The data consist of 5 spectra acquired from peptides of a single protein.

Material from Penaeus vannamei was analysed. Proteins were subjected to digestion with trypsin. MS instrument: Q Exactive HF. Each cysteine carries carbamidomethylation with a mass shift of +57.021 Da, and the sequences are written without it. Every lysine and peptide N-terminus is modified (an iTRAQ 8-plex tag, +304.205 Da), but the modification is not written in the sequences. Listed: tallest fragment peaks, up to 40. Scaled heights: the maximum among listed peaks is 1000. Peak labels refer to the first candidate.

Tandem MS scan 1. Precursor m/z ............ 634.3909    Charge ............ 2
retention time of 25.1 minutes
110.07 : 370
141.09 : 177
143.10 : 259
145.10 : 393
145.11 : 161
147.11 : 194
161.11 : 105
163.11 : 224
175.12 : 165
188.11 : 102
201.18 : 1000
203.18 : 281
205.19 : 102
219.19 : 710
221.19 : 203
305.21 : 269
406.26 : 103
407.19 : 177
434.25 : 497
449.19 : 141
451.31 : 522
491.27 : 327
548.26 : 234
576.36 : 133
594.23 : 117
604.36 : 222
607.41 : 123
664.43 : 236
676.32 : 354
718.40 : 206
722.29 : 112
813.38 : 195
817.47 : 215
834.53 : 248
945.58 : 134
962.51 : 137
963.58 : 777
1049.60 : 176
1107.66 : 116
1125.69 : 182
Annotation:
- y1, 451.31
- y3, 607.41
- y4, 664.43
- y6, 834.53
- b1, 434.25
- b2, 491.27
- b3, 604.36
- b5, 718.40
- b6, 817.47
- a1, 406.26
- a3, 576.36
- whole tag, 305.21
First choice: EGIGGVK
Confidence: very high

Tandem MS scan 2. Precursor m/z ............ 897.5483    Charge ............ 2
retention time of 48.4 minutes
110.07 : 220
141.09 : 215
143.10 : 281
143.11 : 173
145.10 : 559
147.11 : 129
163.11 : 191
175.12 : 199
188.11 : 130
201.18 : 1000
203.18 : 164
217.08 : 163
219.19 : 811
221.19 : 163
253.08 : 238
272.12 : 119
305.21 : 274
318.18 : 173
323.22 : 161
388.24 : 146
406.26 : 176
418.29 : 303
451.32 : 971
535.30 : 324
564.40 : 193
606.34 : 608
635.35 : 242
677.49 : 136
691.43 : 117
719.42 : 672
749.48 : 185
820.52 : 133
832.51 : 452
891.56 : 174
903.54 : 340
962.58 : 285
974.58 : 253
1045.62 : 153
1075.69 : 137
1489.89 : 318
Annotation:
- y1, 451.32
- y2, 564.40
- y4, 749.48
- y5, 820.52
- y6, 891.56
- y7, 962.58
- y8, 1075.69
- b1, 406.26
- b2, 535.30
- b3, 606.34
- b4, 719.42
- b5, 832.51
- b6, 903.54
- b7, 974.58
- b8, 1045.62
- a4, 691.43
First choice: TEALIAAAGQIK
Confidence: very high

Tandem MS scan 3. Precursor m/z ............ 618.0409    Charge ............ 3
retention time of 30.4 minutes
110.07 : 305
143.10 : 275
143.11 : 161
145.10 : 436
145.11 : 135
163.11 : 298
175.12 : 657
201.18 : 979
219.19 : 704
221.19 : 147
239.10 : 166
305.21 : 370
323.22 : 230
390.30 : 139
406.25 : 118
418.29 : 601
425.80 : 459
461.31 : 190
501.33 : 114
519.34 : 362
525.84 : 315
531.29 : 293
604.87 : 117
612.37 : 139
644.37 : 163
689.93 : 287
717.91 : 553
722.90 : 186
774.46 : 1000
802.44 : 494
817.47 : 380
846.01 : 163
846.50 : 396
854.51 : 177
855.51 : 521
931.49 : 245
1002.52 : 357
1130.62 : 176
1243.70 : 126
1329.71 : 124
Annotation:
- y1, 175.12
- y5, 531.29
- y6, 644.37
- y8, 802.44
- y9, 931.49
- y10, 1002.52
- y11²⁺, 717.91
- b1, 418.29
- b2²⁺, 425.80
- b3²⁺, 461.31
- b4²⁺, 525.84
- b6²⁺, 604.87
- b8²⁺, 689.93
- a1, 390.30
- precursor-NH3³⁺, 612.37
First choice: IKAEGTLGVAER
Confidence: very high

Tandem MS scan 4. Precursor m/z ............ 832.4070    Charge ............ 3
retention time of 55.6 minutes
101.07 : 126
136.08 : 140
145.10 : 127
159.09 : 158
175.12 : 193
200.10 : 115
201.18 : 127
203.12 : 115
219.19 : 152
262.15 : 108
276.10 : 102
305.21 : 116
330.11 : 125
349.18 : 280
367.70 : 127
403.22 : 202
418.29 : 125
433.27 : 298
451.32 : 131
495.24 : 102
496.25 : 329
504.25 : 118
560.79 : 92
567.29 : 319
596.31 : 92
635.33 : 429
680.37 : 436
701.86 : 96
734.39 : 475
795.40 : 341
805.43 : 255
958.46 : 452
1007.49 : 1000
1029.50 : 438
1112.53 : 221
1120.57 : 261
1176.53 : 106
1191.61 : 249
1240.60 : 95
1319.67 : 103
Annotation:
- y1, 175.12
- y2, 262.15
- y3, 349.18
- y4, 496.25
- y5, 567.29
- y6, 680.37
- y7, 795.40
- y8, 958.46
- y9, 1029.50
- y10, 1176.53
- b1, 433.27
- b3, 635.33
- b4, 734.39
- b5, 805.43
- b7, 1007.49
- b8, 1120.57
- b9, 1191.61
- b10, 1319.67
- y10-CH4SO, 1112.53
- internal-AQ, 200.10
- internal-QM(+15.99), 276.10
- Imm-Q, 101.07
- Imm-Y, 136.08
First choice: QSDVASDLAQM(+15.99)AYDLAFSSR
Confidence: very high

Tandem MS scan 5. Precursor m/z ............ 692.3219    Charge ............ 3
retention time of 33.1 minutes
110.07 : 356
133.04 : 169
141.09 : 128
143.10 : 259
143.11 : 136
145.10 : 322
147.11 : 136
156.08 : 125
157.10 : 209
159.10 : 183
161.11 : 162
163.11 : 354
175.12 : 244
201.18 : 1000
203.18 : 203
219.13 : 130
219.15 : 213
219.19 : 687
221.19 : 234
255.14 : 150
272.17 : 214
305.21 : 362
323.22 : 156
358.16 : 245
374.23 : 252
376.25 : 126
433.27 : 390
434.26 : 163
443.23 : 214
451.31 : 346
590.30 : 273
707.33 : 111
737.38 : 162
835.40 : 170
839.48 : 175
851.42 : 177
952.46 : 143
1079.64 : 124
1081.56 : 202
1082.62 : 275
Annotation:
- y1, 175.12
- y2, 272.17
- y4, 443.23
- y5, 590.30
- y6, 737.38
- y7, 851.42
- y8, 952.46
- b1, 433.27
- b3, 707.33
- b4, 835.40
- y2-NH3, 255.14
- Imm-C(cam), 133.04
- whole tag, 305.21
First choice: QCNQCQTNFFGNPR
Confidence: very high

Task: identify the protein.
Laminin subunit beta-1 (C7M84_007646, A0A423TBN1).